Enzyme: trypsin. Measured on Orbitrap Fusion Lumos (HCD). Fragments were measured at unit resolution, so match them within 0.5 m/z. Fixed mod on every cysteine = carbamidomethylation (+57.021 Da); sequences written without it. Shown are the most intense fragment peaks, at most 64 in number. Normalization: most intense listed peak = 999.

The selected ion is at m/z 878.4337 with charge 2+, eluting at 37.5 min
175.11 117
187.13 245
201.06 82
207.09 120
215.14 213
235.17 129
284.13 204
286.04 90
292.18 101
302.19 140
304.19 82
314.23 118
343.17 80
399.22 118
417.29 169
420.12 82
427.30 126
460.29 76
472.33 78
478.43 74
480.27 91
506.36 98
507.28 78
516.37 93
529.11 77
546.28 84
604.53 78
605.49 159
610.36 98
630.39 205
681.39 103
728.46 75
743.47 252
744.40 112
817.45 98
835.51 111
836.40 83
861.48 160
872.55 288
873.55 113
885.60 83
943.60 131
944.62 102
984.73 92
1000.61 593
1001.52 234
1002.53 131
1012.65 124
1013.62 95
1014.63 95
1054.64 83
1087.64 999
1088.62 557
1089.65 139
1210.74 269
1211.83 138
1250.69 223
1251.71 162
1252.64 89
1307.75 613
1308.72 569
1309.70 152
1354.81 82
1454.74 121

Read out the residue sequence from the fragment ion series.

For the precursor at m/z 878.4337 in charge state 2+, the neutral mass is 1754.853 Da.

We read the y series from the C-terminus, starting from water plus a proton (19.018):
y1 175.11: +156.09 = R
y2 304.19: +129.08 = E
y3 417.29: +113.10 = L/I
y4 516.37: +99.08 = V
y5 630.39: +114.02 = N
y6 743.47: +113.08 = L/I
y7 872.55: +129.08 = E
y8 943.60: +71.05 = A
y9 1000.61: +57.01 = G
y10 1087.64: +87.03 = S
y11 1250.69: +163.05 = Y
y12 1307.75: +57.06 = G
y13 1454.74: +146.99 = F
Interval from the last y ion to the full peptide (MH+): 301.12 = maybe D + W; order not shown

We read the b series from the N-terminus, starting from a proton (1.007):
b2 215.14: +214.13 = maybe D + V, or L/I + T; order not shown
b3 302.19: +87.05 = S
b5 506.36: +204.17 = maybe F + G, or G + M(+15.99); order not shown

Result: (214.13 Da)SFGYSGAELNVLER, incomplete where a mass is shown. Each L may be isoleucine.

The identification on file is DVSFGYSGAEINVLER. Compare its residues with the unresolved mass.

- DV: calculated 214.095, observed 214.13
Whole peptide: calculated 1754.848 Da, measured 1754.853.

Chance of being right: 99%
Fragment matches:
y10 1087.64
y12 1307.75
y9 1000.61
y12 iso1 1308.72
y10 iso1 1088.62
y7 872.55
y6 743.47
a2 187.13
y9 iso1 1001.52
y11 1250.69
b2 215.14
y5 630.39
b3-18 284.13
y3 417.29
y11 iso1 1251.71
b3 302.19
y8 943.60
y13 1454.74
y1 175.11
y7 iso1 873.55
y6 iso1 744.40
y8 iso1 944.62
b5 506.36
y4 516.37
y2 304.19
y8^2 472.33
a7 728.46
a5 478.43